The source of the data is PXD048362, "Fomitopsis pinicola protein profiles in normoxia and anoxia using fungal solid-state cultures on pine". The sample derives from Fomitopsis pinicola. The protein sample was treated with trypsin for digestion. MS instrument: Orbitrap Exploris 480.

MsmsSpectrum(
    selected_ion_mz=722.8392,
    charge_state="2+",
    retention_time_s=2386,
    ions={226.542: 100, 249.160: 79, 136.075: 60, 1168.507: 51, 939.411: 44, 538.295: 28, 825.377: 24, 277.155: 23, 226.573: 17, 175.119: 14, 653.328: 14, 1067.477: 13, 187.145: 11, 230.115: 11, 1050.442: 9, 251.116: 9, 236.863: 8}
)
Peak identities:
mz,ion
175.119,y1 +R
538.295,y4 +YSL
653.328,y5 +D
825.377,y7 +GD
939.411,y8 +N
1067.477,y9 +Q
1168.507,y10 +T
277.155,b2 +YI
1050.442,y9-NH3
249.160,a2
230.115,int(TQ)
136.075,immonium Y
Proposed peptides:
  YITQNGDDYSLR (confidence 99%)
Formula: C62H93N17O23
Error: +0.6 ppm
Matched intensity: 72%
Bond coverage: 7 of 11
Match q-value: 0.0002
Measured neutral mass: 1443.664 Da
Order not shown by the fragments: Y1-I2, G6-D7, Y9-L11